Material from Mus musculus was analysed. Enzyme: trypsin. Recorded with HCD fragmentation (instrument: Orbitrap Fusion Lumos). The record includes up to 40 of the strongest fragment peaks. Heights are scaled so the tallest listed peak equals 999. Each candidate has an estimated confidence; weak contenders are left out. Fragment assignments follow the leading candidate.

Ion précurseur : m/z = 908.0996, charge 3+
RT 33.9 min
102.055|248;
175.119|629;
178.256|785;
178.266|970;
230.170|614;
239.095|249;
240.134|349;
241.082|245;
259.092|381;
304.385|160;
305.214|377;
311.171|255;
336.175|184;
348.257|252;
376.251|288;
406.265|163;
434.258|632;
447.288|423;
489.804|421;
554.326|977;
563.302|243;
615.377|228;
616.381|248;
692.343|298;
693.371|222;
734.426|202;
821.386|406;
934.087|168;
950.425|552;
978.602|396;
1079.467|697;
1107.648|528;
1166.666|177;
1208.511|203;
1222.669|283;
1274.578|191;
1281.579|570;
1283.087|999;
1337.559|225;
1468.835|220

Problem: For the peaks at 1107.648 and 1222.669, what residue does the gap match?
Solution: The step is 115.021; aspartate (D) has residue mass 115.027 and matches it.

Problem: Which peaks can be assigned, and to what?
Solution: y1 175.12; y6 978.60; y6^2 489.80; y7 1107.65; y7^2 554.33; y8 1222.67; y9^2 693.37; b1 434.26; b2 563.30; b3 692.34; b4 821.39; b5 950.43; b6 1079.47; b7 1208.51; b8 1337.56; b16^2 1274.58; a1 406.27; int EE-18 241.08; int EE 259.09; imm E 102.06; cleaved tag 305.21

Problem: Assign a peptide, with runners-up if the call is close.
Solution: (tmtpro)-EEEEEEEEYDEGSNLK(tmtpro)R
Probability correct: 99%

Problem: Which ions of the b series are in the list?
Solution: b1, b2, b3, b4, b5, b6, b7, b8 and b16.

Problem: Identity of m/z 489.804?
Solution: Peak at m/z 489.804, assigned y6^2: the last 6 residues (GSNLKR), charge 2+.

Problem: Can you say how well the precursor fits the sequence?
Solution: Referenced to the computed m/z of 908.0990, the error is +0.7 ppm.